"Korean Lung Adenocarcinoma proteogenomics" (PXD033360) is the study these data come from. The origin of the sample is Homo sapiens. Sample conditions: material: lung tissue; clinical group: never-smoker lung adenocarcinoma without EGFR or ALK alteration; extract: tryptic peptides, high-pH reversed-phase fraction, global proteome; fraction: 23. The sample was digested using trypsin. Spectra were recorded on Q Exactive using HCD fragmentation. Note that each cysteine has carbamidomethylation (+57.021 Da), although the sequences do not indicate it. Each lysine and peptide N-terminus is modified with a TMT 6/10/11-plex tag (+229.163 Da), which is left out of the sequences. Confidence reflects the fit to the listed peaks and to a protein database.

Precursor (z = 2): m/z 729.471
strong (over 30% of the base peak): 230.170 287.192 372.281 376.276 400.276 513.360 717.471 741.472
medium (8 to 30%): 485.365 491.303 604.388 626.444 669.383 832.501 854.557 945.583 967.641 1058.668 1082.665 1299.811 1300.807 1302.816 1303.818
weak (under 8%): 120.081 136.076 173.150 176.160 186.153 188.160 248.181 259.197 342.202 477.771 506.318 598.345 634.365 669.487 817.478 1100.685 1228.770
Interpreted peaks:
376.276,y1 +K
491.303,y2 +D
604.388,y3 +L
717.471,y4 +L
832.501,y5 +D
945.583,y6 +L
1058.668,y7 +I
287.192,b1 +G
400.276,b2 +L
513.360,b3 +I
626.444,b4 +L
741.472,b5 +D
854.557,b6 +L
967.641,b7 +L
1082.665,b8 +D
259.197,a1
372.281,a2
485.365,a3
342.202,internal ILD
230.170,intact tag
Top candidate: GLILDLLDK
Confidence: confident, 99%
Modified residues: only the fixed ones; Theoretical neutral mass: 1456.9271 Da; Intensity explained: 81%; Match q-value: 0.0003; Source protein: Mitogen-activated protein kinase kinase kinase kinase 1 (MAP4K1, Q92918); Neutral mass: 1456.927 Da